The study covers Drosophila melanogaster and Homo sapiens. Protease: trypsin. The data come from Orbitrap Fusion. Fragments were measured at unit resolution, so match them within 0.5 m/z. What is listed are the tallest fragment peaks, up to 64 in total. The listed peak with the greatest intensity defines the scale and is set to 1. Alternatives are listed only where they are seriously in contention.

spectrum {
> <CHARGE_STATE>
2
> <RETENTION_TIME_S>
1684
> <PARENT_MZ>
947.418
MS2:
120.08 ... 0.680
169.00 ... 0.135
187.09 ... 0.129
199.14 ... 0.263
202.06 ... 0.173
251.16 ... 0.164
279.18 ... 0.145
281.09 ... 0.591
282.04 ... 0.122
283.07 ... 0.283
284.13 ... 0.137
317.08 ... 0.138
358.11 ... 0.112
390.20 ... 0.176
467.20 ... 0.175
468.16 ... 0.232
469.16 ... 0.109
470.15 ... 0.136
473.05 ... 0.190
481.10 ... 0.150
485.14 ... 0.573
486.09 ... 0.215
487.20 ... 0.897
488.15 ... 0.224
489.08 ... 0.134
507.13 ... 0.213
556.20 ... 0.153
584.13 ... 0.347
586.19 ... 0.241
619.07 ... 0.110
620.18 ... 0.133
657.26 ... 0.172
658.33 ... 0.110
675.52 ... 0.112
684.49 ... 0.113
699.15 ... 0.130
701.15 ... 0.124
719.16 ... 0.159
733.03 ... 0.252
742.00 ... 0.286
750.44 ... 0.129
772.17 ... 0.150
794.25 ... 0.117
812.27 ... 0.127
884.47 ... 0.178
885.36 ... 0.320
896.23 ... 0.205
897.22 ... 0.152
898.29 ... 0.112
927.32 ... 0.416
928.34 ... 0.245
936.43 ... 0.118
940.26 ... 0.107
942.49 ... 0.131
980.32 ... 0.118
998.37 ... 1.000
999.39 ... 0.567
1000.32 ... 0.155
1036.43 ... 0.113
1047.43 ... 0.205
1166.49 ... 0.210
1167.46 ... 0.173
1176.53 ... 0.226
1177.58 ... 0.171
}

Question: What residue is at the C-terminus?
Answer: The residue is aspartate (D).

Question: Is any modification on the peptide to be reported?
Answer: Nope.

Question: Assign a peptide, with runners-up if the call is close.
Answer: LIGYHDLDAPANSDMFD
ID confidence: firm, 99%

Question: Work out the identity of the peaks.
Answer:
* 120.08 = immonium F
* 199.14 = a2+
* 281.09 = y2+
* 284.13 = b3+
* 556.20 = a5+
* 584.13 = b5+
* 699.15 = b6+
* 794.25 = b7-H2O+
* 812.27 = b7+
* 896.23 = y8+
* 927.32 = b8+
* 928.34 = b8+ iso1
* 980.32 = b9-H2O+
* 998.37 = b9+
* 999.39 = b9+ iso1
* 1166.49 = b11+
* 1167.46 = b11+ iso1